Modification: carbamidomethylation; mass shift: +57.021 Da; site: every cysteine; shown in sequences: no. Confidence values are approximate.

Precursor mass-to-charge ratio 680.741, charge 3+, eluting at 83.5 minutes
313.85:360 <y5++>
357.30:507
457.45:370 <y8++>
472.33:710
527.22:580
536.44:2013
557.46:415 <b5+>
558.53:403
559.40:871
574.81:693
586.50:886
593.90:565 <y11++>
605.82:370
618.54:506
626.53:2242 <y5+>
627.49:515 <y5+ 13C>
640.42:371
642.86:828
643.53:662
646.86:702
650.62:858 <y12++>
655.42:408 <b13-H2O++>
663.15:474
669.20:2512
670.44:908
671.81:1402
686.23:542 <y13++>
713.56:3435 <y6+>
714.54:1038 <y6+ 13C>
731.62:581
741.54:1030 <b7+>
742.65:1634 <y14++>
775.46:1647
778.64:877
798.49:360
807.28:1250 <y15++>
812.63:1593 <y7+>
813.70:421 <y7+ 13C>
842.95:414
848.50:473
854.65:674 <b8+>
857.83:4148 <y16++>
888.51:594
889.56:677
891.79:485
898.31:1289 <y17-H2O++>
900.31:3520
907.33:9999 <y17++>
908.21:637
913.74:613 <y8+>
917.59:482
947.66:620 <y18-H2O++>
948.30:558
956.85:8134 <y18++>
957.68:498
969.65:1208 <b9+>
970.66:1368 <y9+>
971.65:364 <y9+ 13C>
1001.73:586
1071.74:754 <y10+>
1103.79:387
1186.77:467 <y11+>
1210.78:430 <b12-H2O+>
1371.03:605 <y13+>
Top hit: KVVTELALDTGTVSPLLKR [very strong, 99%]
Modified residues: none
Intensity explained: 63%
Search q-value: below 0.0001
Source protein: HTH-type transcriptional regulator MgrA (mgrA, P0C1S0)
Position in protein: 57-75
Protein's organism: Staphylococcus aureus
Residues whose order the peaks leave open: P15-R19

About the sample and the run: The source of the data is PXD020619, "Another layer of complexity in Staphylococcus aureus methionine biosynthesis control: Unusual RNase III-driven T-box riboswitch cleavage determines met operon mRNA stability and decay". The sample analysed here came from Staphylococcus aureus subsp. aureus str. Newman. Digestion of the proteins employed trypsin. The peptide ions were fragmented by CID. Fragment m/z values are accurate only to about 0.5.